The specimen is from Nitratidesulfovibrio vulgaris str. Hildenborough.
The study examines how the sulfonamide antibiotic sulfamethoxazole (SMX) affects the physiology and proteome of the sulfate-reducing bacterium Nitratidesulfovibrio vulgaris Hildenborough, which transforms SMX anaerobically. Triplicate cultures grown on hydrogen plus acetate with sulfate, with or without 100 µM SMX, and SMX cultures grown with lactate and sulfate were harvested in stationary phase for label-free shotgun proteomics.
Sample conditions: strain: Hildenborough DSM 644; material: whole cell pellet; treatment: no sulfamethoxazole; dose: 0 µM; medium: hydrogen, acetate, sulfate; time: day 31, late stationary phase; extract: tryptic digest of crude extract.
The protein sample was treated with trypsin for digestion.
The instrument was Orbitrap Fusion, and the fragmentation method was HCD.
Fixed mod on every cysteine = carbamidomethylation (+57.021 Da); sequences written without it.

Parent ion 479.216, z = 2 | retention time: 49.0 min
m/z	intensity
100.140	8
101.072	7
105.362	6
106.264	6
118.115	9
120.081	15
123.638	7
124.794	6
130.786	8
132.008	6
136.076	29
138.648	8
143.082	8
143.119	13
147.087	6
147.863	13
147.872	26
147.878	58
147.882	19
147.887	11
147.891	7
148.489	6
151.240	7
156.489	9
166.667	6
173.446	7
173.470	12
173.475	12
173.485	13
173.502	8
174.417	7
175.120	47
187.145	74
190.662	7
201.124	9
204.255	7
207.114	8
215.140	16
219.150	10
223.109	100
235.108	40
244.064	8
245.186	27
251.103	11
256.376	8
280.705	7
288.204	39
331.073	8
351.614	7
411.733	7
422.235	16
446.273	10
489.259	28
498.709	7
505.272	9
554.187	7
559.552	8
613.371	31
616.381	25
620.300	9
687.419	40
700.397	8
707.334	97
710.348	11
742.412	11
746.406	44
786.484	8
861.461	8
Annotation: 175.120 is y1 | 489.259 is y4 | 620.300 is y5 | 707.334 is y6 | 251.103 is b2 | 223.109 is a2 | 136.076 is imm Y
Rank 1: SYSMAGWR (prob. 95%)
Mods: none; Elemental formula: C42H60N12O12S; Intensity explained: 27%; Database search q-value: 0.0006; Precursor neutral mass: 956.417 Da
Apparently also in the isolation window: ATVAGLASLR (2+), giving 288.204 is y2 | 446.273 is y4 | 616.381 is y6 | 687.419 is y7 | 786.484 is y8